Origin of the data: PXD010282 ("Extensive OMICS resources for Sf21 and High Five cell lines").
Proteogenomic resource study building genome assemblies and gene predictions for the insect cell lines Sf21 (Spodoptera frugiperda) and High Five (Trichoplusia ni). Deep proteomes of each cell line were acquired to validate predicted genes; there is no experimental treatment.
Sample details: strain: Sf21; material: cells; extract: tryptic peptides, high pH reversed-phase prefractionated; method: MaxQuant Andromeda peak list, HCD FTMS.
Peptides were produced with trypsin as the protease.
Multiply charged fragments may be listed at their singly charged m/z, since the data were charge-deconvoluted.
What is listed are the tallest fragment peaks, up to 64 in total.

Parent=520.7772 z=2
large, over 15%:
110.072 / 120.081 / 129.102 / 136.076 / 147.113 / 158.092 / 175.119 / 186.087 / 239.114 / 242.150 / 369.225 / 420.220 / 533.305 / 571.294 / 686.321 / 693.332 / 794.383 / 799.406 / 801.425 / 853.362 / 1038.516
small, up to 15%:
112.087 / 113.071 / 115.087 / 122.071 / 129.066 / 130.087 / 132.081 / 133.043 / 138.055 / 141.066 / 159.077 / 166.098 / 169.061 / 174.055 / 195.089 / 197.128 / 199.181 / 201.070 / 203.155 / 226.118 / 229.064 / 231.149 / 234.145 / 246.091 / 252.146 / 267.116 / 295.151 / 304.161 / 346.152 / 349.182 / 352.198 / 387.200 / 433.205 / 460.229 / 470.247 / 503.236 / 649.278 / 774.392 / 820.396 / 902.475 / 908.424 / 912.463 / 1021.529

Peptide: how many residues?
Its length is 10 residues.

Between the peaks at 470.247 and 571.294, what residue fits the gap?
Gap 101.047: threonine (T), residue mass 101.048.

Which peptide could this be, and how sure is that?
GALLDTSAHR - 99%

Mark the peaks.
{"110.072": "imm(H)", "175.119": "y1", "686.321": "y6", "571.294": "y5", "158.092": "y1-NH3", "799.406": "y7", "242.150": "b3", "470.247": "y4", "129.066": "b2", "295.151": "y2-NH3", "112.087": "imm(R-NH3)"}

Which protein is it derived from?
Uncharacterized protein LOC118272816 isoform X1 (LOC118272816, A0A9R0F7F5, Spodoptera frugiperda), residues 1420 to 1429 (not unique: other genes encoding it, 2).

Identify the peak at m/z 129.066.
Ion b2 is the peak at m/z 129.066: the first 2 residues (GA), charge 1+.

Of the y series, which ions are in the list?
y1, y4, y5, y6 and y7.

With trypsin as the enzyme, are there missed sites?
None present.